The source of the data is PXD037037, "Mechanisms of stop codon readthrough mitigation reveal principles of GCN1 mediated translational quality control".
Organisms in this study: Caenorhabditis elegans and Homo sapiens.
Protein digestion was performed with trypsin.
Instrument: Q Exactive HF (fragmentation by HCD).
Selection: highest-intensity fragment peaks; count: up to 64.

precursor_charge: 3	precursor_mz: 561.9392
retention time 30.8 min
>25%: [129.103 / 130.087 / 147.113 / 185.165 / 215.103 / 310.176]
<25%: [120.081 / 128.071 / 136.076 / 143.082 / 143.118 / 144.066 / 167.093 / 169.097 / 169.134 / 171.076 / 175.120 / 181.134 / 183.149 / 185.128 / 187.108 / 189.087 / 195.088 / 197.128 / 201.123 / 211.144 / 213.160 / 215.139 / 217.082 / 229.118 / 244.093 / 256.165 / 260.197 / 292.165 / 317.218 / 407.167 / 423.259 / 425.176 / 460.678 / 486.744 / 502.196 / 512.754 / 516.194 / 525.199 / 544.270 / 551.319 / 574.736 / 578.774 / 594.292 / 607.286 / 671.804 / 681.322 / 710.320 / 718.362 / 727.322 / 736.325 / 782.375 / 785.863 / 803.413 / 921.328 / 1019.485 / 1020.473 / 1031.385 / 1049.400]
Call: LVEEGHSEHDQIYK
Certainty: confident, 99%
Modifications: none; Molecular formula: C73H110N20O26; Monoisotopic mass: 1682.7900 Da; Mass error: +3.4 ppm; Share of listed intensity explained: 55%; Protein's organism: Caenorhabditis elegans; Measured neutral mass: 1682.796 Da
Interpreted peaks: 129.103 [y1-H2O] | 130.087 [y1-NH3] | 136.076 [immonium Y] | 147.113 [y1] | 167.093 [int(GH-CO)] | 185.165 [a2] | 189.087 [int(SE-CO)] | 195.088 [int(GH)] | 201.123 [int(VE-CO)] | 213.160 [b2] | 217.082 [int(SE)] | 229.118 [int(VE)] | 244.093 [int(DQ)] | 292.165 [y2-H2O] | 310.176 [y2] | 423.259 [y3] | 551.319 [y4] | 578.774 [y9++] | 607.286 [y10++] | 671.804 [y11++] | 727.322 [y12-H2O++] | 736.325 [y12++] | 785.863 [y13++] | 803.413 [y6] | 1019.485 [y8]